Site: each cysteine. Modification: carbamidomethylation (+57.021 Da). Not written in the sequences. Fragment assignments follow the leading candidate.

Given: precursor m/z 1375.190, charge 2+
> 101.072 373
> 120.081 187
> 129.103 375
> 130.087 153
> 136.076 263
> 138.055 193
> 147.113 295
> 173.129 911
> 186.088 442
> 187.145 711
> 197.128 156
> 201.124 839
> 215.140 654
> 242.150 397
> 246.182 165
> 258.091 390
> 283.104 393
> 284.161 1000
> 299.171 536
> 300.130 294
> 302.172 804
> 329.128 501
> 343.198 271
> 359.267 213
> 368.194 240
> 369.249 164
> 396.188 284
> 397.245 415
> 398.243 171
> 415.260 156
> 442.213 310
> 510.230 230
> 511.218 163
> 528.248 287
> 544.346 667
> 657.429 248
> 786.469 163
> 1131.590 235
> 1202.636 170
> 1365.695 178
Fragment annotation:
101.072: immonium Q
129.103: y1-H2O
130.087: y1-NH3
136.076: immonium Y
147.113: y1
173.129: a2
186.088: internal QG
187.145: internal TL-CO
197.128: internal TL-H2O
201.124: b2
215.140: internal TL
242.150: internal LQ
246.182: y2
258.091: internal PC
284.161: b3-H2O
299.171: internal LQG
300.130: internal QGN
302.172: b3
329.128: internal PCA
343.198: internal TLQ
359.267: y3
397.245: b4-H2O
398.243: internal GQLV
415.260: b4
442.213: internal PCAL
544.346: y5
657.429: y6
786.469: y7
1131.590: y10
1202.636: y11
1365.695: y12
Plausible peptides:
  TVTLQGNLDPCALYASEEEIGQLVK at M+1 (favoured)
  TVTLQGN(+0.98)LDPCALYASEEEIGQLVK (outside chance)
  TVTLQ(+0.98)GNLDPCALYASEEEIGQLVK (outside chance)
From protein: Uroporphyrinogen decarboxylase (UROD, P06132)
Location: 298-322

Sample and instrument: The sample material stems from Homo sapiens. Sample conditions: strain: HUVEC (primary human umbilical vein endothelial cells); material: endothelial cells; extract: cytoplasmic protein fraction; treatment: untreated control; method: Q Exactive, data-dependent acquisition, label-free. The enzyme used for digestion was trypsin. Spectra were acquired by HCD fragmentation.